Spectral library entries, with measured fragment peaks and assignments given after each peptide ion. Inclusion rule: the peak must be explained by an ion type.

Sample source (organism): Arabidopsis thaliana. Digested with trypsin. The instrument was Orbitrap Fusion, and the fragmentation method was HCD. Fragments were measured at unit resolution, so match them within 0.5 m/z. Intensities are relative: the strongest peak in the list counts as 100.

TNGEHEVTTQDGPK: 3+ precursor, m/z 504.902
216.1 23 b2
301.2 66 y3
416.3 15 y4
544.2 31 y5
556.3 59 y10++
645.3 100 y6
646.1 18 y6 iso1
649.7 34 y12++
697.4 38 y13-H2O++
706.3 25 y13++
845.4 20 y8
974.5 93 y9
ID confidence: 99%

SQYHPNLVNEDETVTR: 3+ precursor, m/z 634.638
216.1 21 b2
238.8 11 y4++
276.0 22 y2
364.2 8 b6++
375.3 17 y3
476.2 37 y4
516.1 11 b4
587.4 13 y5-H2O
588.4 19 y10++ or y5-NH3
605.3 39 y5
606.4 14 y5 iso1
694.1 9 y12++
699.3 8 a6
702.3 11 y6-H2O
720.3 62 y6
721.4 31 y6 iso1
727.4 33 b6
812.4 26 a7
822.3 10 b7-H2O
840.4 93 b7
841.3 47 b7 iso1
849.6 45 y7
939.5 35 b8
940.4 13 b8 iso1
963.5 100 y8
964.5 58 y8 iso1
1053.6 20 b9
1054.5 7 b9 iso1
ID confidence: 99%

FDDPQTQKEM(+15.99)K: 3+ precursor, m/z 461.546
235.1 67 a2
263.1 28 b2
276.1 26 y2-H2O or y4++
294.2 12 y2
378.2 20 b3
405.2 12 y3-H2O
423.1 14 y3
455.0 22 y7++
503.4 100 y8++
551.2 12 y4
560.8 15 y9++
618.4 46 y10++
679.3 11 y5
780.4 41 y6
781.4 15 y6 iso1
908.5 17 y7
1005.4 14 y8
ID confidence: 99%

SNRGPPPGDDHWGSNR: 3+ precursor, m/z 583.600
256.7 48 b5++
378.6 13 y6++
398.2 12 b4-NH3
433.2 84 y4
434.2 28 y4 iso1
436.3 43 y7++
494.1 34 y8++
577.6 86 precursor-H2O+++
619.4 100 y5 or y11++
696.5 14 y13++
756.3 28 y6
763.3 11 b8
878.3 26 b9
879.4 13 b9 iso1
993.5 75 b10
994.3 43 b10 iso1
1043.4 12 y9
ID confidence: 99%

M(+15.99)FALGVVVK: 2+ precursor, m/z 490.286
229.2 23 y2-NH3
246.1 42 y2
267.1 100 a2
295.1 34 b2
327.2 14 y3-H2O
345.2 28 y3
348.1 18 b3-H2O
366.1 56 b3
416.9 14 y8++
501.3 44 y5
614.5 91 y6
615.3 28 y6 iso1
635.3 21 b6
685.5 96 y7
686.6 55 y7 iso1
832.3 29 y8
833.5 40 b8
ID confidence: 99%

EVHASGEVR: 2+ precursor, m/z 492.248
201.2 22 a2
274.2 44 y2
348.1 27 b3-H2O
366.3 20 b3
378.2 87 y7++
427.9 13 y8++
460.4 18 y4
483.4 32 precursor-H2O++
547.4 88 y5
548.3 9 y5 iso1
600.3 5 y6-H2O
618.4 100 y6
619.5 26 y6 iso1
692.3 9 b7-H2O
710.4 5 b7
755.4 36 y7
756.5 15 y7 iso1
854.5 8 y8
ID confidence: 99%